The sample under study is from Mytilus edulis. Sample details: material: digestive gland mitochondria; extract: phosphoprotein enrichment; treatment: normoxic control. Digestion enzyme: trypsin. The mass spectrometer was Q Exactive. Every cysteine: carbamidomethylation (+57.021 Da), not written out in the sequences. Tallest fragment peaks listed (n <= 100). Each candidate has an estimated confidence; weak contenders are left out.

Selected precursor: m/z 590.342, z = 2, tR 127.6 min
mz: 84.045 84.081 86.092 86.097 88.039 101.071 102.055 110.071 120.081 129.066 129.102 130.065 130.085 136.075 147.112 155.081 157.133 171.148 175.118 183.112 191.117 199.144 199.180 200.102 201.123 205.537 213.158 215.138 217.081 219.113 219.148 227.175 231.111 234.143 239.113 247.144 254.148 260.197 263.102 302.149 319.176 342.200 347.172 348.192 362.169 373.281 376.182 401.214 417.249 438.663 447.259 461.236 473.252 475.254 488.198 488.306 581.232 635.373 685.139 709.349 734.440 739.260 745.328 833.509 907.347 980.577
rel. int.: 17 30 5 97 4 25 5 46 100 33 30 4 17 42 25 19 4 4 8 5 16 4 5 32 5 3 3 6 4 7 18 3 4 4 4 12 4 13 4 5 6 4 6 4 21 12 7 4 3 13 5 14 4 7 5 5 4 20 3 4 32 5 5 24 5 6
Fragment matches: 147.112: y(1) | 260.197: y(2) | 373.281: y(3) | 488.306: y(4) | 635.373: y(5) | 734.440: y(6) | 833.509: y(7) | 980.577: y(8) | 129.066: b(2) | 200.102: b(3) | 347.172: b(4) | 129.102: y(1)-18 | 130.085: y(1)-17 | 101.071: a(2) | 319.176: a(4) | 171.148: int(VV-28) | 191.117: int(AF-28) | 199.144: int(VV) | 199.180: int(II-28) | 219.113: int(AF) | 219.148: int(FV-28) | 227.175: int(II) | 247.144: int(FV) | 263.102: int(FD) | 342.200: int(DII) | 362.169: int(VFD) | 376.182: int(FDI) | 417.249: int(AFVV) | 461.236: int(VVFD) | 475.254: int(VFDI) | 84.081: immonium K-17 | 86.097: immonium L/I | 88.039: immonium D | 120.081: immonium F
Best match: GAAFVVFDIIK (firm)
Modified residues: none | Intensity explained: 71% | Protein match: ABCB1 (MEDL_43355, A0A8S3TG91) | Residues: 440-450 | Protein's organism: Mytilus edulis | Order not fixed by the main ion series: G1-A2